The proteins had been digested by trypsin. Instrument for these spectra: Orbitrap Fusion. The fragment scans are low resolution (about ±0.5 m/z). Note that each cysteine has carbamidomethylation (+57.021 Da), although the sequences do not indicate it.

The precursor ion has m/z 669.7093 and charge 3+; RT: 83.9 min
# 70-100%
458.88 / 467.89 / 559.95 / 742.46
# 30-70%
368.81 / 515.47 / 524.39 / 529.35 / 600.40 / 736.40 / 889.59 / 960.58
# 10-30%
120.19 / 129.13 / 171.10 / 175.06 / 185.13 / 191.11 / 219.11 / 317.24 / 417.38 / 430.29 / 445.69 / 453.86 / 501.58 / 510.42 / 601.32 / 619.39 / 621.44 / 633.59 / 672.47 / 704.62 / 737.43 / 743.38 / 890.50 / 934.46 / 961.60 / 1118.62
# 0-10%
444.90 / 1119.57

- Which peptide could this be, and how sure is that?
  LVDRHDPTLAFAAAVLAAR
Match probability: 99%

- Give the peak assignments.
  120.19 imm F | 175.06 y1 | 185.13 a2 | 317.24 y3 | 368.81 b6(2+) | 417.38 b7(2+) | 430.29 y4 | 445.69 y9(2+) | 467.89 b8(2+) | 515.47 b9-H2O(2+) | 524.39 b9(2+) | 529.35 y5 | 559.95 b10(2+) | 600.40 y6 | 601.32 y6+i | 621.44 b5 | 633.59 b11(2+) | 704.62 b13(2+) | 736.40 b6 | 737.43 b6+i | 742.46 y8 | 743.38 y8+i | 889.59 y9 | 890.50 y9+i | 934.46 b8 | 960.58 y10 | 961.60 y10+i | 1118.62 b10 | 1119.57 b10+i